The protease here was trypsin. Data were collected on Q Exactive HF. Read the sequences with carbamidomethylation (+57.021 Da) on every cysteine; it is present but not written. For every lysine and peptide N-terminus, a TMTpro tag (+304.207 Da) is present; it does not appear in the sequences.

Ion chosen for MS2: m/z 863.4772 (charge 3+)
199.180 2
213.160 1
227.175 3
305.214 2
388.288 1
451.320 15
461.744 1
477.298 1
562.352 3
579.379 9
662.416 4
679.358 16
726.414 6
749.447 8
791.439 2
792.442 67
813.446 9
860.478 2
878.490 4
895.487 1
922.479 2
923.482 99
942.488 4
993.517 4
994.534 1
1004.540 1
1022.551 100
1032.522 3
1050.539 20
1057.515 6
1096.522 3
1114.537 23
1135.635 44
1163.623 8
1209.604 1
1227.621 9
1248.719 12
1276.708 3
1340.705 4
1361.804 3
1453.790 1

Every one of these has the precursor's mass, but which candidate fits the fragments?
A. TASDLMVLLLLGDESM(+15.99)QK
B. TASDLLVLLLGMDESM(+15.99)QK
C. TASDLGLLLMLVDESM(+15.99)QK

TASDLMVLLLLGDESM(+15.99)QK, choice A.

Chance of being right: 0.99
What each peak is: 451.320: y1, 579.379: y2, 726.414: y3, 813.446: y4, 942.488: y5, 1057.515: y6, 1114.537: y7, 1227.621: y8, 1340.705: y9, 1453.790: y10, 477.298: b2, 679.358: b4, 792.442: b5, 923.482: b6, 1022.551: b7, 1135.635: b8, 1248.719: b9, 1361.804: b10, 562.352: y2-NH3, 662.416: y3-CH4SO, 749.447: y4-CH4SO, 878.490: y5-CH4SO, 993.517: y6-CH4SO, 1050.539: y7-CH4SO, 1096.522: y7-H2O, 1163.623: y8-CH4SO, 1209.604: y8-H2O, 1276.708: y9-CH4SO, 1004.540: b7-H2O, 895.487: a6, 199.180: int(LL-CO), 213.160: int(VL), 227.175: int(LL), 305.214: cleaved tag